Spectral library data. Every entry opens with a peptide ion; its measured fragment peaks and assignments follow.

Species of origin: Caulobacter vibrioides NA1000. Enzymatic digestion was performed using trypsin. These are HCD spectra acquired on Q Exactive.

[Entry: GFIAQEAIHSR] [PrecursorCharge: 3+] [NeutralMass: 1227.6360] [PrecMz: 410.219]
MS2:
• 86.097 — 1000 [immonium L/I];
• 88.040 — 23;
• 89.071 — 100;
• 92.166 — 10;
• 101.071 — 94 [immonium Q];
• 102.055 — 37 [immonium E];
• 104.053 — 160;
• 110.071 — 179 [immonium H];
• 111.117 — 51;
• 112.087 — 32 [immonium R-NH3];
• 115.087 — 19;
• 116.070 — 22;
• 120.081 — 803 [immonium F];
• 127.086 — 12;
• 129.102 — 84;
• 130.086 — 51;
• 136.062 — 54;
• 136.076 — 112;
• 142.086 — 13;
• 143.117 — 29;
• 147.113 — 36;
• 156.077 — 26;
• 157.133 — 121 [IA-CO internal];
• 158.092 — 25 [y1-NH3];
• 159.137 — 52;
• 166.049 — 23;
• 166.061 — 20;
• 172.115 — 25;
• 175.119 — 179 [y1];
• 177.102 — 750 [a2];
• 183.076 — 102;
• 183.112 — 30;
• 183.149 — 40;
• 185.128 — 78 [IA internal];
• 187.107 — 124;
• 200.103 — 186 [AQ internal];
• 200.139 — 11;
• 201.123 — 22;
• 205.097 — 221 [b2];
• 212.103 — 32;
• 215.103 — 12;
• 217.137 — 44;
• 225.097 — 30 [HS internal];
• 233.164 — 143;
• 235.119 — 26;
• 236.066 — 20;
• 240.098 — 20 [QE-H2O internal];
• 241.081 — 21;
• 253.093 — 66;
• 256.651 — 20 [y4++];
• 258.108 — 24 [QE internal];
• 262.150 — 115 [y2];
• 274.186 — 46;
• 280.167 — 11;
• 292.168 — 22 [y5++];
• 312.118 — 28;
• 313.188 — 21 [IAQ internal];
• 316.162 — 21;
• 318.180 — 30 [b3];
• 319.173 — 31;
• 329.145 — 54 [AQE internal];
• 347.685 — 21 [y6-H2O++];
• 356.690 — 23 [y6++];
• 364.710 — 19;
• 366.177 — 28;
• 371.150 — 11;
• 375.235 — 11;
• 382.183 — 12 [y3-NH3];
• 383.167 — 25;
• 399.209 — 204 [y3];
• 402.710 — 21;
• 411.847 — 39;
• 412.209 — 227 [y7-NH3++];
• 420.718 — 39 [y7++];
• 433.242 — 12;
• 438.720 — 68;
• 456.237 — 177 [y8++];
• 466.240 — 39;
• 509.205 — 24;
• 512.293 — 106 [y4];
• 512.779 — 73 [y9++];
• 525.290 — 12;
• 546.231 — 11;
• 547.295 — 24;
• 557.731 — 25;
• 560.314 — 152;
• 583.330 — 193 [y5];
• 630.357 — 11;
• 694.357 — 20 [y6-H2O];
• 695.350 — 11 [y6-NH3];
• 707.379 — 61;
• 712.371 — 300 [y6];
• 727.409 — 80;
• 728.411 — 98;
• 823.410 — 40 [y7-NH3];
• 824.402 — 12;
• 840.432 — 76 [y7];
• 841.424 — 31;
• 880.340 — 10;
• 911.466 — 49 [y8]
//
Conf.: 99%

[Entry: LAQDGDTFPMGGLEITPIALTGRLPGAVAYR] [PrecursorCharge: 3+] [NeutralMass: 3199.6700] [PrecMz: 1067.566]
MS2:
• 244.092 — 36 [QD internal];
• 306.047 — 10;
• 312.047 — 31;
• 313.186 — 14 [b3];
• 330.057 — 12;
• 357.178 — 12 [GGLE internal];
• 415.236 — 15 [y8-NH3++];
• 416.140 — 45 [QDGD internal];
• 428.214 — 45 [b4];
• 487.178 — 18;
• 499.175 — 13;
• 500.163 — 18;
• 518.189 — 33;
• 536.196 — 12;
• 580.833 — 12 [y11++];
• 600.260 — 43 [b6];
• 629.219 — 19;
• 672.896 — 17 [y13++];
• 683.296 — 16 [b7-H2O];
• 701.306 — 43 [b7];
• 720.320 — 30;
• 733.402 — 20 [y7];
• 777.955 — 42 [y15++];
• 785.108 — 38;
• 785.771 — 13;
• 803.360 — 15;
• 820.385 — 31 [a8];
• 828.487 — 55 [y16++];
• 830.371 — 47 [b8-H2O];
• 831.363 — 47 [b8-NH3];
• 834.120 — 13;
• 834.454 — 34;
• 848.377 — 91 [b8];
• 885.024 — 14 [y17++];
• 885.525 — 47;
• 949.545 — 37 [y18++];
• 1000.196 — 14;
• 1006.078 — 14 [y19++];
• 1006.562 — 40;
• 1012.619 — 15;
• 1016.379 — 17;
• 1016.686 — 62;
• 1016.875 — 26;
• 1023.726 — 16;
• 1034.602 — 59 [y20++];
• 1035.094 — 87;
• 1039.447 — 16;
• 1061.903 — 14 [precursor-NH3+++];
• 1063.111 — 112 [y21++];
• 1063.609 — 194 [y21++ M+1];
• 1079.142 — 13;
• 1128.635 — 33 [y22++];
• 1129.118 — 46;
• 1168.142 — 31 [y23-H2O++];
• 1169.165 — 35;
• 1177.157 — 1000 [y23++];
• 1250.693 — 117 [y24++];
• 1251.188 — 215 [y24++ M+1];
• 1301.215 — 128 [y25++];
• 1358.717 — 12 [y26++];
• 1359.710 — 19;
• 1387.242 — 42 [y27++];
• 1388.256 — 94;
• 1444.742 — 35 [y28++];
• 1453.525 — 15;
• 1497.763 — 16;
• 1498.787 — 19;
• 2247.817 — 13
//
Conf.: 99%